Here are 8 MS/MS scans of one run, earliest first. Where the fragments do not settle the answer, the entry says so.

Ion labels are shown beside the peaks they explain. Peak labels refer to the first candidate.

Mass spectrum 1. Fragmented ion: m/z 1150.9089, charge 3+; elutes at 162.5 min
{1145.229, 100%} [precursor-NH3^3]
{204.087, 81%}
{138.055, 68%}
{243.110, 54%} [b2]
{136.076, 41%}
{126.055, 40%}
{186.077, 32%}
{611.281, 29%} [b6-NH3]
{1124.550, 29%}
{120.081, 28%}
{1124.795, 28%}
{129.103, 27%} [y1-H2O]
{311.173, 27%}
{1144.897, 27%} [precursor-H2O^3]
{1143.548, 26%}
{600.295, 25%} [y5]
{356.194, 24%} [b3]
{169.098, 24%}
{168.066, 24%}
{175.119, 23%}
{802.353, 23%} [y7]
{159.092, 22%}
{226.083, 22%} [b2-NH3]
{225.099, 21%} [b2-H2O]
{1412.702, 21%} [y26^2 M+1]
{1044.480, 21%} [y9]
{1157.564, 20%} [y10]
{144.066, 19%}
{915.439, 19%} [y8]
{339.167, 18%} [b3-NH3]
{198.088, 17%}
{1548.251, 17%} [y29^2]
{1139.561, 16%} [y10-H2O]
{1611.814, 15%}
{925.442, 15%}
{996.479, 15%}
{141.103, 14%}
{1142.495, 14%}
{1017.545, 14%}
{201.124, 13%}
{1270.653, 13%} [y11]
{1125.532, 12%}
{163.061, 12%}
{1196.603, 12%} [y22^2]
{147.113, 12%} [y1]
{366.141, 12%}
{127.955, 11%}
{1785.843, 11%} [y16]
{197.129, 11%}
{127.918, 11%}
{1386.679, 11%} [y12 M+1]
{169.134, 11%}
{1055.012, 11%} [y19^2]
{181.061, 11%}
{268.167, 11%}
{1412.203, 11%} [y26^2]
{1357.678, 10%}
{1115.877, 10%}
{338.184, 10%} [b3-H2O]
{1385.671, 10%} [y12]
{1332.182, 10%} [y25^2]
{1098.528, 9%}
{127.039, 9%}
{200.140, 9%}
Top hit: QNISNAC(cam)GTIALVHSVANNTDIIELSDGHMQK (prob. 0.90)

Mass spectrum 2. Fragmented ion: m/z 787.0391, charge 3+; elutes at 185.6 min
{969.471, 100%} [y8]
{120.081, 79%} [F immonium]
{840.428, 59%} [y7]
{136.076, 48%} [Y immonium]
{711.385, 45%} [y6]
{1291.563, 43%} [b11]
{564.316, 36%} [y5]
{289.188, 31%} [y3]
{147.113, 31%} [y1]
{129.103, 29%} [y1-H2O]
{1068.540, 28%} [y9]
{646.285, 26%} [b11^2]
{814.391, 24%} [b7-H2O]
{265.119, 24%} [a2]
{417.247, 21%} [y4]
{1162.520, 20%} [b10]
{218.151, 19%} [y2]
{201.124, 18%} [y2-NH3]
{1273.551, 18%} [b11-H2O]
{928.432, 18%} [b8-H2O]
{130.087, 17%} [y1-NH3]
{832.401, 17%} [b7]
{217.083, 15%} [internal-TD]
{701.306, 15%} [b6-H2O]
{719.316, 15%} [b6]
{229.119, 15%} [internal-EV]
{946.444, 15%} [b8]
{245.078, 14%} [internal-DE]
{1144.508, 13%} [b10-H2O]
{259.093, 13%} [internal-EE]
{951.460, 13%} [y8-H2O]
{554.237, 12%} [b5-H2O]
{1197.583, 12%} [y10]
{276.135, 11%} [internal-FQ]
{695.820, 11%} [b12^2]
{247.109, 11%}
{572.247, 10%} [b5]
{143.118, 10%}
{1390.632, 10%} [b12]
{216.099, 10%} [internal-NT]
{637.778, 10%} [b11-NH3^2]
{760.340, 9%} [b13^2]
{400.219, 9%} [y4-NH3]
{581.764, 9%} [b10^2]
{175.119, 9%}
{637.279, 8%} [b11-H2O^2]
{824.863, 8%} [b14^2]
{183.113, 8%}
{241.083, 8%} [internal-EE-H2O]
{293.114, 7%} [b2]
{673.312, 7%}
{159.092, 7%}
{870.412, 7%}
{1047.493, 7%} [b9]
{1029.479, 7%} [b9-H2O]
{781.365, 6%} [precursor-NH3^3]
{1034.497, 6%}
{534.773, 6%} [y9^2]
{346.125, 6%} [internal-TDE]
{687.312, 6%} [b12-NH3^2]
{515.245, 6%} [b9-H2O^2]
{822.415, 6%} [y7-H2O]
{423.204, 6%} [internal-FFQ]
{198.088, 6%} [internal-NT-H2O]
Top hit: EYAAHFLNTDEVEEFFQAAK (prob. 0.99)

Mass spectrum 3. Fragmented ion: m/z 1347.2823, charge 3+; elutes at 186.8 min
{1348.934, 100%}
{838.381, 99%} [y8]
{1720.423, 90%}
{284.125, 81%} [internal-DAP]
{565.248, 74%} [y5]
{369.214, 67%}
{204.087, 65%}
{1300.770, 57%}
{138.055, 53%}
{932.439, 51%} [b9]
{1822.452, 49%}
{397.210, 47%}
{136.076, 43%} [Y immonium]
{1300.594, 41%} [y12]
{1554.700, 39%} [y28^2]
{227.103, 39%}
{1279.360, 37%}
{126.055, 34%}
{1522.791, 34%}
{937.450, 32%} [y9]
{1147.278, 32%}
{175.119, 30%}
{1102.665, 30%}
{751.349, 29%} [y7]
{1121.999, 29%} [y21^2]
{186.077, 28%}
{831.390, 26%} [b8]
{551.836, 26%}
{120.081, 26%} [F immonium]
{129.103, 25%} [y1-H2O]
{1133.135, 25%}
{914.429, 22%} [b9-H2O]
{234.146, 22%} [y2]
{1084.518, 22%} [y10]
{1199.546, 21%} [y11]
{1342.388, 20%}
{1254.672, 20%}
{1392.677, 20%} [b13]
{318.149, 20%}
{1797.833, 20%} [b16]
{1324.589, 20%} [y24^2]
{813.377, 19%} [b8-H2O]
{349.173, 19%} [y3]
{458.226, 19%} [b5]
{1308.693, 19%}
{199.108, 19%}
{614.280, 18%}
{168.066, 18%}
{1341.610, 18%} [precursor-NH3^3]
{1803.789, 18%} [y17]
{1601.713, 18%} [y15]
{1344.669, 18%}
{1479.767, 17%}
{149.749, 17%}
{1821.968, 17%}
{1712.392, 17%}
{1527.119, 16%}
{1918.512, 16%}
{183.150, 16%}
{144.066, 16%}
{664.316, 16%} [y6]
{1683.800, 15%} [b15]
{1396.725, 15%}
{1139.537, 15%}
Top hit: LSADAPEFTPSYLYQNPVNESDSDVTDFVSSVSEDSK (prob. 0.99)

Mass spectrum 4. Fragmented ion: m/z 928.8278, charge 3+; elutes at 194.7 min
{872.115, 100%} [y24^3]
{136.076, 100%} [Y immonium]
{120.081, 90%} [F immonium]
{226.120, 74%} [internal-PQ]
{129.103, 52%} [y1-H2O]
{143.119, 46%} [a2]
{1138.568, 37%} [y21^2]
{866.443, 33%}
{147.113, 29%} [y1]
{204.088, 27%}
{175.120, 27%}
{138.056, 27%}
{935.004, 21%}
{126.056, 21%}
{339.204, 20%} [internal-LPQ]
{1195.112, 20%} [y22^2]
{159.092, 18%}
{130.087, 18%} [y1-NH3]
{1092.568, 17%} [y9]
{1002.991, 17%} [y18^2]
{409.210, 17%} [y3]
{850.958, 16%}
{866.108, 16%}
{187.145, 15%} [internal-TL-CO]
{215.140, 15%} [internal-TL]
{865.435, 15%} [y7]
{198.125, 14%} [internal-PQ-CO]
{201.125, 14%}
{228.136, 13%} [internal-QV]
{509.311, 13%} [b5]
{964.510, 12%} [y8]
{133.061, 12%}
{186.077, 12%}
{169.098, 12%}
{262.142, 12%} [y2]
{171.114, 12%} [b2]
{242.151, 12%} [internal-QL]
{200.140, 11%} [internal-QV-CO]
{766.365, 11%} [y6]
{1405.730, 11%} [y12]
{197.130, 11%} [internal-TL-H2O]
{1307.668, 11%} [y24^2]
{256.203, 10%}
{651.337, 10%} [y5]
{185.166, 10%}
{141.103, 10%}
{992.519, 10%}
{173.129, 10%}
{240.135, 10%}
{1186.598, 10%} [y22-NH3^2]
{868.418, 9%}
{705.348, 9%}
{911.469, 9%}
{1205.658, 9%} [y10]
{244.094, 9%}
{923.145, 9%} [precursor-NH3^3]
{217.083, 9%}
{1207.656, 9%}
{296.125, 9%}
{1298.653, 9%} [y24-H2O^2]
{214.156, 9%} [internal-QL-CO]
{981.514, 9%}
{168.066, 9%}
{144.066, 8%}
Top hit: GLPQLGTLGAGNHYAEIQVVDEIFDK (prob. 0.99)

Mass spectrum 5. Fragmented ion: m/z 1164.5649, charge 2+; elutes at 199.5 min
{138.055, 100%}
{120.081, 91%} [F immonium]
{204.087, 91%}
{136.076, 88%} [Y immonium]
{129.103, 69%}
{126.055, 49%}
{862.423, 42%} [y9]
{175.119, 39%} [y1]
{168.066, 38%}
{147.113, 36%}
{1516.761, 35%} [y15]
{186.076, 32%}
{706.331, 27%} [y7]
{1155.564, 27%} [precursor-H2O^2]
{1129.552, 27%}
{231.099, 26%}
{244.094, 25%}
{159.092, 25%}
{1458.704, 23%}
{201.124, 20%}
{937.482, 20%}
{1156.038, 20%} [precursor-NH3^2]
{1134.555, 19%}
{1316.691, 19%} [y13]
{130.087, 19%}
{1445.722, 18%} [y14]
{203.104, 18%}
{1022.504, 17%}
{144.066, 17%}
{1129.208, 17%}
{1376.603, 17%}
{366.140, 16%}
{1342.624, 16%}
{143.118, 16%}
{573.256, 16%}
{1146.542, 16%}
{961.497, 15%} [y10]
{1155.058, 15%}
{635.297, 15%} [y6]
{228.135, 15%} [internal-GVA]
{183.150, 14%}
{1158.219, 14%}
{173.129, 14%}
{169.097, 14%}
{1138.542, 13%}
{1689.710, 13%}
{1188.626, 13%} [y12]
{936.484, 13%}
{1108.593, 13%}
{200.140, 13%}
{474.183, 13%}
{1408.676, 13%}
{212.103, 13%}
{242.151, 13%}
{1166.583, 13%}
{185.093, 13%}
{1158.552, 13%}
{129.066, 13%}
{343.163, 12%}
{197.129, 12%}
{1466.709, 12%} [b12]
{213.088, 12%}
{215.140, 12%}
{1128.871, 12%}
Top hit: YVEC(cam)FIAEQNLVGVATGAAC(cam)R (prob. 0.90)

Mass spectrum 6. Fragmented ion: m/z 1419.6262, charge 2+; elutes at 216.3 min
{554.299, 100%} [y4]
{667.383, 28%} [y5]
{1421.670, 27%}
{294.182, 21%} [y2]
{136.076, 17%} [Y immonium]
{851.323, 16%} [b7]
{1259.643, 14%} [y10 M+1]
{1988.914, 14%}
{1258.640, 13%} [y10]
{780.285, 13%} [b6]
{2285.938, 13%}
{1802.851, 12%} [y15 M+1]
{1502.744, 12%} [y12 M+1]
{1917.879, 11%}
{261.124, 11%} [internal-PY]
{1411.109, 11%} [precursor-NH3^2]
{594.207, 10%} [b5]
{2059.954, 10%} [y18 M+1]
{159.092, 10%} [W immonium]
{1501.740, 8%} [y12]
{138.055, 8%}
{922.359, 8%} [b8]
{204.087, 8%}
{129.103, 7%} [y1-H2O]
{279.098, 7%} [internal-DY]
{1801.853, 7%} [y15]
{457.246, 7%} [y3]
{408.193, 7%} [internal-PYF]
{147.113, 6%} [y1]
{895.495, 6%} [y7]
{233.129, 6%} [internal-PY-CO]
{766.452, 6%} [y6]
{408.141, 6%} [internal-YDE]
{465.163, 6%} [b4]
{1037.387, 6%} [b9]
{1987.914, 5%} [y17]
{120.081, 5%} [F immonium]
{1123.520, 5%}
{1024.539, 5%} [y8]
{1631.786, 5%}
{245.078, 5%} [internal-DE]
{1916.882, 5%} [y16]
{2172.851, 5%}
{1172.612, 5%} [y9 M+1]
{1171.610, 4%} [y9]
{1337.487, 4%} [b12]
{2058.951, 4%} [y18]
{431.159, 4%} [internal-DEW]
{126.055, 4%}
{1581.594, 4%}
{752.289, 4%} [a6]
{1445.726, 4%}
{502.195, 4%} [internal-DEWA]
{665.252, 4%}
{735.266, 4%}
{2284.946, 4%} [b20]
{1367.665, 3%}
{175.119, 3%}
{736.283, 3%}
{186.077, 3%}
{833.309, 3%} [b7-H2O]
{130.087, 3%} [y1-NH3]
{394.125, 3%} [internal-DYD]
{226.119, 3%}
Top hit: ADYDEWAADGNEGWSFEEVLPYFK (prob. 0.99)

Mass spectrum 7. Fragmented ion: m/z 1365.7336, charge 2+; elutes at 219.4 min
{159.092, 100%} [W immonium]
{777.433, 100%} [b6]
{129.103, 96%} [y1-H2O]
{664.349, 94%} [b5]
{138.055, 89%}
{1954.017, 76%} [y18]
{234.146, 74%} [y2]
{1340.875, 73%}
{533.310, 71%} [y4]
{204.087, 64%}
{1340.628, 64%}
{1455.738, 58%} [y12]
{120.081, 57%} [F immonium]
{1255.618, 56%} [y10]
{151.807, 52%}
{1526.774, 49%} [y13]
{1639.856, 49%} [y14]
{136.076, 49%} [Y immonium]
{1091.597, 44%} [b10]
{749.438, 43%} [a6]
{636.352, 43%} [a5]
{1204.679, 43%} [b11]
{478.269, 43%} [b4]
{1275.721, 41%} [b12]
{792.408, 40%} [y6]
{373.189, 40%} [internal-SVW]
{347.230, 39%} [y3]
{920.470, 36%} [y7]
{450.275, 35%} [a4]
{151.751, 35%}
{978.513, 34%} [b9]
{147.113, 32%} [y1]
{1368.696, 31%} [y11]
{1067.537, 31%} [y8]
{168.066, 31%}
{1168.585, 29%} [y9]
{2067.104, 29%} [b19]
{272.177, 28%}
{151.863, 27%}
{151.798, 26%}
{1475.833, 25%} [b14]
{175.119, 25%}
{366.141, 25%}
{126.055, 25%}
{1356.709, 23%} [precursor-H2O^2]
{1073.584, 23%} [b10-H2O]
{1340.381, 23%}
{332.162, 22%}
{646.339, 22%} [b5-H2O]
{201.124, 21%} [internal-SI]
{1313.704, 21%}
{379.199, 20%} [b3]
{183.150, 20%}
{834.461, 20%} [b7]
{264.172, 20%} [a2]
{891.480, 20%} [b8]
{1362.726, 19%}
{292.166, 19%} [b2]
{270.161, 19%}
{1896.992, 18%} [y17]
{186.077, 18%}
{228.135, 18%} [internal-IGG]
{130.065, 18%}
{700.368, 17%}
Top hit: KYSVWIGGSILASLSTFQQMWISK (prob. 0.99)

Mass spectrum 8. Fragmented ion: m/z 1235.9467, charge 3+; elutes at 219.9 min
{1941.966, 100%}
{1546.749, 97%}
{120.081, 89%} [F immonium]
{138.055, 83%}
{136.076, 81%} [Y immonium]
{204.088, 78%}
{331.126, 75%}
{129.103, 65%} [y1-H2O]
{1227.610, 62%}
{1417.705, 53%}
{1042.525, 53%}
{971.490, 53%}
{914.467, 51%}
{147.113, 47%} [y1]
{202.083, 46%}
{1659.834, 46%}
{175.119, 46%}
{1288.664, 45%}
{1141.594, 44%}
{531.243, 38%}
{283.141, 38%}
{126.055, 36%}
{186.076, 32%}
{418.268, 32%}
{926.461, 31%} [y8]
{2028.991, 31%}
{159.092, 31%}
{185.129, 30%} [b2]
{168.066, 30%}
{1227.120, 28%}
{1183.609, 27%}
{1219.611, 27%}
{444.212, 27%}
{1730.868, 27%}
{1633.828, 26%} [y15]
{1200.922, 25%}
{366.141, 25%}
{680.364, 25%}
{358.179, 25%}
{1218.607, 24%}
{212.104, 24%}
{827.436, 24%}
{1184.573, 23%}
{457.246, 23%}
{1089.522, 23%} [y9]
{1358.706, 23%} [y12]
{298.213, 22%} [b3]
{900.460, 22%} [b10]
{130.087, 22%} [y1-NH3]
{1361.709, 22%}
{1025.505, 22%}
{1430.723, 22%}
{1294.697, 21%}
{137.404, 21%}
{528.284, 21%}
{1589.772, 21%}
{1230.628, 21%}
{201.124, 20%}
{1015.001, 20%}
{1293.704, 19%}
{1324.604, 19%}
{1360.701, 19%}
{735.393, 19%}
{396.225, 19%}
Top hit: LALAC(cam)GGSAVNSVDDLTEDALGFAGLVYEHVLGEDK (prob. 0.60)

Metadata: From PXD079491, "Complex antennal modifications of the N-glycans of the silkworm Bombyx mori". Derived from Bombyx mori. Conditions of this sample: extract: HILIC glycopeptide enrichment, trypsin in-solution digest. Digest: trypsin. The instrument in this experiment was Q Exactive HF; ions were fragmented by HCD.